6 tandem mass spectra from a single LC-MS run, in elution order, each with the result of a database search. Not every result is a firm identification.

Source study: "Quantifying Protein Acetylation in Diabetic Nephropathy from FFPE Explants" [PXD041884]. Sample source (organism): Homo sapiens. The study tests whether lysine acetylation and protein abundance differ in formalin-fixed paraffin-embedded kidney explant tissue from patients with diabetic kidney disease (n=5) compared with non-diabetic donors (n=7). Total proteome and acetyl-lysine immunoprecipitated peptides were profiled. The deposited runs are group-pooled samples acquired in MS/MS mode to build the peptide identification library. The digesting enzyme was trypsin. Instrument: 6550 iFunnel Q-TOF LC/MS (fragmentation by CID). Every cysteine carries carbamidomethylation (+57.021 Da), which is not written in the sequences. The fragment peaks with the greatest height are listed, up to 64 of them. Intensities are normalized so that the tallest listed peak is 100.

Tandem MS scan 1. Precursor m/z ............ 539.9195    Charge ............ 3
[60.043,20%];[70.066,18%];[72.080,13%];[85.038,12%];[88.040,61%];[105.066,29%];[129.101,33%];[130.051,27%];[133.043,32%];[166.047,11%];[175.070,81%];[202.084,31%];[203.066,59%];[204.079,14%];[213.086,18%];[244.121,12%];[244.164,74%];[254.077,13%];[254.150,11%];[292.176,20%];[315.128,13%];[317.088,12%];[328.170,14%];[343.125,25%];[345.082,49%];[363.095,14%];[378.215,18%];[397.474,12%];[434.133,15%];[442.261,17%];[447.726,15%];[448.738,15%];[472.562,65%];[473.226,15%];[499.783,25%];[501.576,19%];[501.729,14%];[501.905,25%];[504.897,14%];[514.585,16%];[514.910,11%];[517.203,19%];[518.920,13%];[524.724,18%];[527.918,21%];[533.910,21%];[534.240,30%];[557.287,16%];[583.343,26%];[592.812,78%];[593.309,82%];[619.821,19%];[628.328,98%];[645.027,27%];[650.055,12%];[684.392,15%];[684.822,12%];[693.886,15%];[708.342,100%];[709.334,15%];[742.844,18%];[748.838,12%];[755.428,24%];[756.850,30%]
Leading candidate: N[Deamidated]SCAADDKATEPLPK
Assignment confidence: almost certain
Peaks accounted for:
244.164 y2
583.343 y5
292.176 y5++
684.392 y6
755.428 y7
378.215 y7++
442.261 y8++
499.783 y9++
557.287 y10++
592.812 y11++
628.328 y12++
708.342 y13++
472.562 y13+++
501.576 y14+++
203.066 b2
363.095 b3
434.133 b4
129.101 y1-H2O
619.821 y12-NH3++
742.844 y14-H2O++
345.082 b3-H2O
88.040 a1
175.070 a2
533.910 precursor-H2O+++
534.240 precursor-NH3+++
60.043 Imm-S
70.066 Imm-P
133.043 Imm-C(cam)
501.905 y14+++ M+1
593.309 y11++ M+1

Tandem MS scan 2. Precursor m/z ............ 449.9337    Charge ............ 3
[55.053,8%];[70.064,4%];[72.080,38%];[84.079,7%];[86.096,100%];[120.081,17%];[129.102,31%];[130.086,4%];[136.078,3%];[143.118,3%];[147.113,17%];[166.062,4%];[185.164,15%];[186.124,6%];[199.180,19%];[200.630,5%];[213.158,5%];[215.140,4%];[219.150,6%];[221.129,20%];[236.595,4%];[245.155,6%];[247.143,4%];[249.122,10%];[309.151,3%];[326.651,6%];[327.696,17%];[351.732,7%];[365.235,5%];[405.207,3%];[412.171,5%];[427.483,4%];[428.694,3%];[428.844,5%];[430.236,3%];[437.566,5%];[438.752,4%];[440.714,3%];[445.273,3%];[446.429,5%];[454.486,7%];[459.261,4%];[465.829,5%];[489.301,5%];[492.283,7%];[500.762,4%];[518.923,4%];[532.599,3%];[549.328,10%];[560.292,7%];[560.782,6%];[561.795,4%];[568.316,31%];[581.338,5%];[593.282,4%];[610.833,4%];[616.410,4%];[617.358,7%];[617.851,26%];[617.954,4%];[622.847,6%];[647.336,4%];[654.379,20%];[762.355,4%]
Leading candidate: LVDK[Methyl]FLEDVKK
Assignment confidence: more likely than not
Next best: LVD[Methyl]KFLEDVKK (less likely)
Too few site-determining ions to place the modification firmly.
Peaks accounted for for the leading candidate:
147.113 y1
489.301 y4
245.155 y4++
568.316 y9++
617.851 y10++
213.158 b2
617.358 b5
129.102 y1-H2O
130.086 y1-NH3
185.164 a2
405.207 int. DK[Methyl]F
72.080 Imm-V
84.079 Imm-K-NH3
86.096 Imm-L/I
120.081 Imm-F

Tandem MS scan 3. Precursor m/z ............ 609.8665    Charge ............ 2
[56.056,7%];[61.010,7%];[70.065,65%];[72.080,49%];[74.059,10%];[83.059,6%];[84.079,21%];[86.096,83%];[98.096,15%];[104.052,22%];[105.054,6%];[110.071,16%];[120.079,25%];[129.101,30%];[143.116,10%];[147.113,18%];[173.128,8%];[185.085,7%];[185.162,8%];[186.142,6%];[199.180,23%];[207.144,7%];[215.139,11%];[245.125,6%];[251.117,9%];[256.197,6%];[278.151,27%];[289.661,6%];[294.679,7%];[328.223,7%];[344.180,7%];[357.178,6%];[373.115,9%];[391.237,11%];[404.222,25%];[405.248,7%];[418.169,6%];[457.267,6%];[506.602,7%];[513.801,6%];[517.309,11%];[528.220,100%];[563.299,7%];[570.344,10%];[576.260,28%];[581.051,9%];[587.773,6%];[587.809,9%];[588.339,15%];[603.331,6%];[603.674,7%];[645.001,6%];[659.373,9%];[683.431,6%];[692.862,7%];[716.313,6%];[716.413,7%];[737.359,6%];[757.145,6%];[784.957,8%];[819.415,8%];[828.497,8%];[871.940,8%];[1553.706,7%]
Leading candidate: K[Methyl]LSSWVLLMK
Assignment confidence: about even
Peaks accounted for:
147.113 y1
278.151 y2
391.237 y3
256.197 b2
828.497 b7
129.101 y1-H2O
72.080 Imm-V
84.079 Imm-K-NH3
86.096 Imm-L/I
104.052 Imm-M

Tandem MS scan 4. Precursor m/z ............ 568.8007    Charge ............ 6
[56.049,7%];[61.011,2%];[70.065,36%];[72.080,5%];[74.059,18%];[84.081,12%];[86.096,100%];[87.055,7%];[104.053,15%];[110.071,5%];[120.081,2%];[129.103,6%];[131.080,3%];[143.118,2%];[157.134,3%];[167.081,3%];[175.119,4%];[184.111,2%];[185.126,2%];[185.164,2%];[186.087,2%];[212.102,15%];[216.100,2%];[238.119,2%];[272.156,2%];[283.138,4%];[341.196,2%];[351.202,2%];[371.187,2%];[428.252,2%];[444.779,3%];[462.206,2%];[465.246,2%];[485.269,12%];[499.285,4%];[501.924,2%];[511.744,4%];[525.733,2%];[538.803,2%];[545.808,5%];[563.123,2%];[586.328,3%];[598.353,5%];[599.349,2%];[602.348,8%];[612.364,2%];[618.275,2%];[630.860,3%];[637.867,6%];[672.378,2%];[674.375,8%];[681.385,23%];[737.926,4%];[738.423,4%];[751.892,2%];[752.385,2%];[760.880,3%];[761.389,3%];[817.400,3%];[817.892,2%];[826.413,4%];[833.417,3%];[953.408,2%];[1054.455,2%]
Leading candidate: KVADALTNAVAHVDDMPNALSALSDLHAHK[Methyl]LR
Assignment confidence: less likely
Peaks accounted for:
175.119 y1
444.779 y7++
545.808 y9++
602.348 y10++
637.867 y11++
681.385 y12++
737.926 y13++
586.328 y16+++
485.269 b5
598.353 b6
760.880 b15++
826.413 b16++
672.378 y12-H2O++
341.196 b7-H2O++
751.892 b15-H2O++
752.385 b15-NH3++
817.400 b16-H2O++
817.892 b16-NH3++
157.134 int. AL-CO
185.126 int. AL
186.087 int. NA
212.102 int. PN
283.138 int. PNA
70.065 Imm-P
72.080 Imm-V
74.059 Imm-T
84.081 Imm-K-NH3
86.096 Imm-L/I
87.055 Imm-N
104.053 Imm-M
110.071 Imm-H
738.423 y13++ M+1
761.389 b15++ M+1

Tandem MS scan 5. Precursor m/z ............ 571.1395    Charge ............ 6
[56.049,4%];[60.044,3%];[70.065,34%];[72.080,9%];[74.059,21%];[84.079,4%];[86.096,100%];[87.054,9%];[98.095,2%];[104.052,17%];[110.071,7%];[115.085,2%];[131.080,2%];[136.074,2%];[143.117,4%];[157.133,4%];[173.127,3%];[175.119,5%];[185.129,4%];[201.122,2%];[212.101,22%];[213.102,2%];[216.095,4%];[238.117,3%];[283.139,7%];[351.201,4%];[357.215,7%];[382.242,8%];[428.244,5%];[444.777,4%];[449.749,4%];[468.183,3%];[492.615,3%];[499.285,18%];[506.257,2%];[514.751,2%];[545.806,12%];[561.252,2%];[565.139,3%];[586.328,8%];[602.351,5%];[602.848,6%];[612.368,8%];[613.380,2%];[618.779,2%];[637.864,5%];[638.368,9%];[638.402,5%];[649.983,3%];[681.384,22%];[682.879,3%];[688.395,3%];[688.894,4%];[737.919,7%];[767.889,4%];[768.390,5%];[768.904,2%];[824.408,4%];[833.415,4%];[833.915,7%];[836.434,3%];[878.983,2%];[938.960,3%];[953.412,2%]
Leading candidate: K[Methyl]VADALTNAVAHVDDMPNALSALSDLHAHK[Methyl]LR
Assignment confidence: highly likely
Peaks accounted for:
175.119 y1
638.402 y5
444.777 y7++
545.806 y9++
602.351 y10++
637.864 y11++
681.384 y12++
737.919 y13++
878.983 y16++
586.328 y16+++
428.244 b4
499.285 b5
612.368 b6
357.215 b7++
449.749 b9++
767.889 b15++
833.415 b16++
938.960 b18++
649.983 b19+++
824.408 b16-H2O++
157.133 int. AL-CO
173.127 int. LS-CO
185.129 int. AL
201.122 int. LS
212.101 int. PN
216.095 int. TN
283.139 int. PNA
60.044 Imm-S
70.065 Imm-P
72.080 Imm-V
74.059 Imm-T
86.096 Imm-L/I
87.054 Imm-N
104.052 Imm-M
110.071 Imm-H
602.848 y10++ M+1
768.390 b15++ M+1
833.915 b16++ M+1

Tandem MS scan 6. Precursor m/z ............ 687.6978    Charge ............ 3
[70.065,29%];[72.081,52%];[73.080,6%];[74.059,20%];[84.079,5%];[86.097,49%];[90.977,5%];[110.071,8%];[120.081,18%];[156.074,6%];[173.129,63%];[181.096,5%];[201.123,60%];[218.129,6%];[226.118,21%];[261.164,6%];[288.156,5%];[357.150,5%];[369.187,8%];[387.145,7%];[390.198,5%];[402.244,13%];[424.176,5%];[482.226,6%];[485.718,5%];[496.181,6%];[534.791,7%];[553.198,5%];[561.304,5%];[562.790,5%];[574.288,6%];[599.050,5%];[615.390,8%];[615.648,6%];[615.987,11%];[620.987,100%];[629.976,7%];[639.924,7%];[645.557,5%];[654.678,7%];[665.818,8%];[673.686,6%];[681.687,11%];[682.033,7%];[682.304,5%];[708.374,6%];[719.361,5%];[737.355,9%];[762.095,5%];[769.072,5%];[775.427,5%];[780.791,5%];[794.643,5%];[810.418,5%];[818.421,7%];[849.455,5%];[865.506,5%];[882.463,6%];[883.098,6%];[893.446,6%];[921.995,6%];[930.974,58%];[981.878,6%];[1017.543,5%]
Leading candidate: no reliable match